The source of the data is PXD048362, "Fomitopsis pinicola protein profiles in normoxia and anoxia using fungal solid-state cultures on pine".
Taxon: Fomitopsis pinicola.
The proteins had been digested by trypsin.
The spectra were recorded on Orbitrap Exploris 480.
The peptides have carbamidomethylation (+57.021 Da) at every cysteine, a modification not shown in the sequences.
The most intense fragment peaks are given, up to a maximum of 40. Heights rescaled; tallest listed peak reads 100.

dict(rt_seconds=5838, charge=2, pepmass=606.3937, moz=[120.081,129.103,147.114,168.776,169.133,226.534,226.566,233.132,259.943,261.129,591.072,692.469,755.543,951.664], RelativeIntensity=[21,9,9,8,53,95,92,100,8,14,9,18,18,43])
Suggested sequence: M(ox)LPVLVLGLLK (prob. 90%)
Chemical formula: C58H106N12O13S | Monoisotopic mass: 1210.7723 Da | Precursor mass error: +0.4 ppm | Bonds covered: 3 of 10 | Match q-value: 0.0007 | Source protein: WW domain-containing protein (FOMPIDRAFT_162140, S8EGH5) | Residues: 741-751 | Order not shown by the fragments: M1-L2, P3-V4, L5-L10
Fragment matches:
147.114,y1
755.543,y7
951.664,y9
261.129,b2
129.103,y1-H2O
233.132,a2